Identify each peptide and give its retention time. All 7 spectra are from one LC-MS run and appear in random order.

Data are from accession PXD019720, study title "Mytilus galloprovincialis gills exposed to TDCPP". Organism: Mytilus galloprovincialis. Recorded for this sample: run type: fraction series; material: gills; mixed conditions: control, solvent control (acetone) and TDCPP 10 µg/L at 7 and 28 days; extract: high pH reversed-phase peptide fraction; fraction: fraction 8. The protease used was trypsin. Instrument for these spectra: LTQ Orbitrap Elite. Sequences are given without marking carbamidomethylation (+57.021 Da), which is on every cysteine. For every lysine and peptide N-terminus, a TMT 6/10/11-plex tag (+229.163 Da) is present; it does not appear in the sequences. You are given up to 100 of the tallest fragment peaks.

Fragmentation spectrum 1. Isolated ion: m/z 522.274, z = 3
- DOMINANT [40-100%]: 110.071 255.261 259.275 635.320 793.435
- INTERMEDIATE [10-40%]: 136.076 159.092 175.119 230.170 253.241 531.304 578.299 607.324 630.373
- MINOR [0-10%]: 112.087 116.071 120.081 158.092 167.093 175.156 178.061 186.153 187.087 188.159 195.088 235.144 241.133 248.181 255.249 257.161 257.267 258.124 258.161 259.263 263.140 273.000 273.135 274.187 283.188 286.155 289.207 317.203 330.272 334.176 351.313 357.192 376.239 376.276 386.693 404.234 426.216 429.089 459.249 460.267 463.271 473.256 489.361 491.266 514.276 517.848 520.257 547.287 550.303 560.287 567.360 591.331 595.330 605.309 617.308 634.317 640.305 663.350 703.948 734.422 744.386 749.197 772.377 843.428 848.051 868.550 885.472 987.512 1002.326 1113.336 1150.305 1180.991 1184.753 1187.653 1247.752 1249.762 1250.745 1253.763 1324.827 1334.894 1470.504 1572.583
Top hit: SSSSGHYVAWVR
How sure: 99%
Close rivals: n/a
Peak identities:
m/z 175.119: y1
m/z 274.187: y2
m/z 460.267: y3
m/z 531.304: y4
m/z 630.373: y5
m/z 793.435: y6
m/z 987.512: y8
m/z 317.203: b1
m/z 404.234: b2
m/z 491.266: b3
m/z 578.299: b4
m/z 635.320: b5
m/z 772.377: b6
m/z 386.693: b6 2+
m/z 158.092: y1-NH3
m/z 257.161: y2-NH3
m/z 514.276: y4-NH3
m/z 473.256: b3-H2O
m/z 560.287: b4-H2O
m/z 617.308: b5-H2O
m/z 289.207: a1
m/z 376.239: a2
m/z 463.271: a3
m/z 550.303: a4
m/z 607.324: a5
m/z 744.386: a6
m/z 167.093: int(GH-CO)
m/z 195.088: int(GH)
m/z 235.144: int(YV-CO)
m/z 258.124: int(AW)
m/z 258.161: int(WV-CO)
m/z 263.140: int(YV)
m/z 286.155: int(WV)
m/z 334.176: int(YVA)
m/z 357.192: int(VAW)
m/z 520.257: int(YVAW)
m/z 110.071: immonium H
m/z 112.087: immonium R-NH3
m/z 136.076: immonium Y
m/z 159.092: immonium W
m/z 230.170: tag ion
Elution time: 70.2 minutes

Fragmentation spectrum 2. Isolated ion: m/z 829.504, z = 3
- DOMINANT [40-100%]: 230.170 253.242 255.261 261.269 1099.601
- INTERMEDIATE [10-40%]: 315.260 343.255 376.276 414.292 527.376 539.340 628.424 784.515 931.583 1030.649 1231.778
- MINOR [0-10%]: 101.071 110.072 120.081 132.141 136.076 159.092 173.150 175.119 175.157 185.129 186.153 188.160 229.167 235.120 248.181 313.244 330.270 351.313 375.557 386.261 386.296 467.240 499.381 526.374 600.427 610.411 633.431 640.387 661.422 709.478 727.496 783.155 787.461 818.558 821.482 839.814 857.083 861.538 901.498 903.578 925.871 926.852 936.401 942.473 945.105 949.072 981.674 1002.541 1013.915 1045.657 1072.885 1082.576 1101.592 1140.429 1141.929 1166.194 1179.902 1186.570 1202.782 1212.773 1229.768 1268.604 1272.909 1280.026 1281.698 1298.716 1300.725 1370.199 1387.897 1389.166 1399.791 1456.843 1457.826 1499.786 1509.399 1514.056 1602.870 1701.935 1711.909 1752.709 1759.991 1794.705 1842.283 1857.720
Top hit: IALTVGFVKPTNFTYK
How sure: 99%
Close rivals: n/a
Peak identities:
m/z 376.276: y1
m/z 539.340: y2
m/z 640.387: y3
m/z 787.461: y4
m/z 901.498: y5
m/z 1002.541: y6
m/z 1099.601: y7
m/z 343.255: b1
m/z 414.292: b2
m/z 527.376: b3
m/z 628.424: b4
m/z 727.496: b5
m/z 784.515: b6
m/z 931.583: b7
m/z 1030.649: b8
m/z 1387.897: b9
m/z 1082.576: y7-NH3
m/z 610.411: b4-H2O
m/z 709.478: b5-H2O
m/z 315.260: a1
m/z 386.296: a2
m/z 499.381: a3
m/z 600.427: a4
m/z 661.422: int(GFVK)
m/z 120.081: immonium F
m/z 136.076: immonium Y
m/z 230.170: tag ion
Elution time: 169.6 minutes

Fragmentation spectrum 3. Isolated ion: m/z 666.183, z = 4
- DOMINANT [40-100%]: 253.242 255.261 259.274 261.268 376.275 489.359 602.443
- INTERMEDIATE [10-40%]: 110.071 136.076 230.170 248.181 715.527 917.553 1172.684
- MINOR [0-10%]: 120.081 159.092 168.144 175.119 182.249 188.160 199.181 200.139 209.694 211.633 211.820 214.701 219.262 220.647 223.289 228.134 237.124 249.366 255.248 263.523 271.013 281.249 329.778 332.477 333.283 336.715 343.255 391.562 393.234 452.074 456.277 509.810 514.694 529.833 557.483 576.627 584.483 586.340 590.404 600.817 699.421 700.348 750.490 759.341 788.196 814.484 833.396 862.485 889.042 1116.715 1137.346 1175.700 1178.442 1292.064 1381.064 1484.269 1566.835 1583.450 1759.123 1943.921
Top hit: YKPIKEVSSGGIILLK
How sure: 99%
Close rivals: n/a
Peak identities:
m/z 376.275: y1
m/z 489.359: y2
m/z 602.443: y3
m/z 715.527: y4
m/z 1116.715: y9
m/z 393.234: b1
m/z 750.490: b2
m/z 889.042: b10 2+
m/z 917.553: b11 2+
m/z 228.134: int(GGI)
m/z 136.076: immonium Y
m/z 230.170: tag ion
Elution time: 137.8 minutes

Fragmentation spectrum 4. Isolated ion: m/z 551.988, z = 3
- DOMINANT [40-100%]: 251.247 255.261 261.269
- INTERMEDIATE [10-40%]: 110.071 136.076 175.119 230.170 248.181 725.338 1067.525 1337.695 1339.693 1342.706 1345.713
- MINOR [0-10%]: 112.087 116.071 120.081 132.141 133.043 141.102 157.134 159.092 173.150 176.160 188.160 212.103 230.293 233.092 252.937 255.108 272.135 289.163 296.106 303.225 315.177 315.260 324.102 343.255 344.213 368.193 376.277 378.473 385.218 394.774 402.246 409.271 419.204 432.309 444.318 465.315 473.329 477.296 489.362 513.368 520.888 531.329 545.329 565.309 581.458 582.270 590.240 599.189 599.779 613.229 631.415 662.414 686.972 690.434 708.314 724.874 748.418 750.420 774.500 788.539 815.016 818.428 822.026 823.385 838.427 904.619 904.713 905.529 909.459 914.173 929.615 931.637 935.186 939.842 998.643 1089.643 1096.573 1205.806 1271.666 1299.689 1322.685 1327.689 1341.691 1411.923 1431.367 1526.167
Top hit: KGTALCYLNR
How sure: 99%
Close rivals: n/a
Peak identities:
m/z 175.119: y1
m/z 289.163: y2
m/z 402.246: y3
m/z 565.309: y4
m/z 725.338: y5
m/z 838.427: y6
m/z 909.459: y7
m/z 1067.525: y9
m/z 929.615: b5
m/z 465.315: b5 2+
m/z 1089.643: b6
m/z 545.329: b6 2+
m/z 272.135: y2-NH3
m/z 385.218: y3-NH3
m/z 708.314: y5-NH3
m/z 112.087: immonium R-NH3
m/z 133.043: immonium C(cam)
m/z 136.076: immonium Y
m/z 230.170: tag ion
Elution time: 89.0 minutes

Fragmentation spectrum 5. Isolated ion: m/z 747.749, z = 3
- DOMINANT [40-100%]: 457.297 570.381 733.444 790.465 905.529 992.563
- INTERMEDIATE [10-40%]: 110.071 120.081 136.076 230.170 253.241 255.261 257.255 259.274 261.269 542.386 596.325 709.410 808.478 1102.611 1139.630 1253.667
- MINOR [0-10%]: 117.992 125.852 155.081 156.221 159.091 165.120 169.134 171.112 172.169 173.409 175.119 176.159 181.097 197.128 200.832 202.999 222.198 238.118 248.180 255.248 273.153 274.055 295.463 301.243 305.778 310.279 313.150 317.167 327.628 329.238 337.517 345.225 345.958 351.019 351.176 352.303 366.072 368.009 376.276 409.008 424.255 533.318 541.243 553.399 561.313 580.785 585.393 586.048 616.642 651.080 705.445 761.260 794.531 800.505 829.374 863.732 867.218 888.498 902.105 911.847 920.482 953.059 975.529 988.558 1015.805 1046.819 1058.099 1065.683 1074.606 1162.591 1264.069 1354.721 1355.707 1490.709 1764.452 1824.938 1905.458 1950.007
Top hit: VQLYGPTNFSPVINHVAR
How sure: 99%
Close rivals: n/a
Peak identities:
m/z 175.119: y1
m/z 345.225: y3
m/z 596.325: y5
m/z 709.410: y6
m/z 808.478: y7
m/z 905.529: y8
m/z 992.563: y9
m/z 1139.630: y10
m/z 1253.667: y11
m/z 1354.721: y12
m/z 329.238: b1
m/z 457.297: b2
m/z 570.381: b3
m/z 733.444: b4
m/z 790.465: b5
m/z 988.558: b7
m/z 1102.611: b8
m/z 888.498: y8-NH3
m/z 975.529: y9-NH3
m/z 561.313: y10-H2O 2+
m/z 301.243: a1
m/z 542.386: a3
m/z 705.445: a4
m/z 1074.606: a8
m/z 155.081: int(GP)
m/z 169.134: int(PV-CO)
m/z 171.112: int(VA)
m/z 197.128: int(PV)
m/z 313.150: int(PTN)
m/z 351.176: int(NHV)
m/z 424.255: int(PVIN)
m/z 110.071: immonium H
m/z 120.081: immonium F
m/z 136.076: immonium Y
m/z 230.170: tag ion
Elution time: 139.3 minutes

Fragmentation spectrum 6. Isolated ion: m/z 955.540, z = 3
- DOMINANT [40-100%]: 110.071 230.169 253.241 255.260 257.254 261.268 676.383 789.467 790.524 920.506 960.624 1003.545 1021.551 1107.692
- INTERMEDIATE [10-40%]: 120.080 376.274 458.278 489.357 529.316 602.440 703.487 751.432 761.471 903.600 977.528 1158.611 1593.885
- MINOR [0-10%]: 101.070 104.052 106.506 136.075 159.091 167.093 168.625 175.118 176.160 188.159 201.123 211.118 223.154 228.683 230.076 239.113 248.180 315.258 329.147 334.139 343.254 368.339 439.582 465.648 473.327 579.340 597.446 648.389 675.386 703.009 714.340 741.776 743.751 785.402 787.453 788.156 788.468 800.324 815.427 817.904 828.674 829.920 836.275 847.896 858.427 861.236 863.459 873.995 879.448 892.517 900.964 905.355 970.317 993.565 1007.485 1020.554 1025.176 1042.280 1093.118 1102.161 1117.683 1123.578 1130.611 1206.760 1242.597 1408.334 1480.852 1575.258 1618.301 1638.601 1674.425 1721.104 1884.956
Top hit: IDAFLMTHLGTDNVFGISTLLK
How sure: 99%
Close rivals: n/a
Peak identities:
m/z 376.274: y1
m/z 489.357: y2
m/z 602.440: y3
m/z 703.487: y4
m/z 790.524: y5
m/z 903.600: y6
m/z 960.624: y7
m/z 1107.692: y8
m/z 1206.760: y9
m/z 1593.885: y13
m/z 343.254: b1
m/z 458.278: b2
m/z 529.316: b3
m/z 676.383: b4
m/z 789.467: b5
m/z 920.506: b6
m/z 1021.551: b7
m/z 1158.611: b8
m/z 829.920: b13 2+
m/z 879.448: b14 2+
m/z 1003.545: b7-H2O
m/z 315.258: a1
m/z 648.389: a4
m/z 761.471: a5
m/z 892.517: a6
m/z 993.565: a7
m/z 1130.611: a8
m/z 201.123: int(IS)
m/z 211.118: int(TH-CO)
m/z 230.076: int(DN)
m/z 239.113: int(TH)
m/z 329.147: int(DNV)
m/z 334.139: int(DAF)
m/z 104.052: immonium M
m/z 110.071: immonium H
m/z 120.080: immonium F
m/z 230.169: tag ion
Elution time: 238.3 minutes

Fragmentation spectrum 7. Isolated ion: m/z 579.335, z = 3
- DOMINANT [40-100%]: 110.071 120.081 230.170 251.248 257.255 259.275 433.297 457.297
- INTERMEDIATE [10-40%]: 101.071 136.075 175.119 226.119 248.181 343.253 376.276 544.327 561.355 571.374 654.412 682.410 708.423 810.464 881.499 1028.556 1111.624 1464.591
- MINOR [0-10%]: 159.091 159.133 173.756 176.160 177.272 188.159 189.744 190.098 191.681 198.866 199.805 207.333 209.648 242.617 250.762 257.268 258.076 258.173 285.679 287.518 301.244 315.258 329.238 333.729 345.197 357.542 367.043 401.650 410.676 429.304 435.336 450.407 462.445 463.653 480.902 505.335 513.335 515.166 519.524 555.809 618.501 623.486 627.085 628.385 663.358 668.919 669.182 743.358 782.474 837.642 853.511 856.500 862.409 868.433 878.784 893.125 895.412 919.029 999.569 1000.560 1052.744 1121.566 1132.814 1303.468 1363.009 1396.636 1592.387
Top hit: LNPQQAFFQGK
How sure: 99%
Close rivals: n/a
Peak identities:
m/z 376.276: y1
m/z 433.297: y2
m/z 561.355: y3
m/z 708.423: y4
m/z 343.253: b1
m/z 457.297: b2
m/z 682.410: b4
m/z 810.464: b5
m/z 881.499: b6
m/z 1028.556: b7
m/z 544.327: y3-NH3
m/z 315.258: a1
m/z 429.304: a2
m/z 654.412: a4
m/z 782.474: a5
m/z 853.511: a6
m/z 101.071: immonium Q
m/z 120.081: immonium F
m/z 230.170: tag ion
Elution time: 140.3 minutes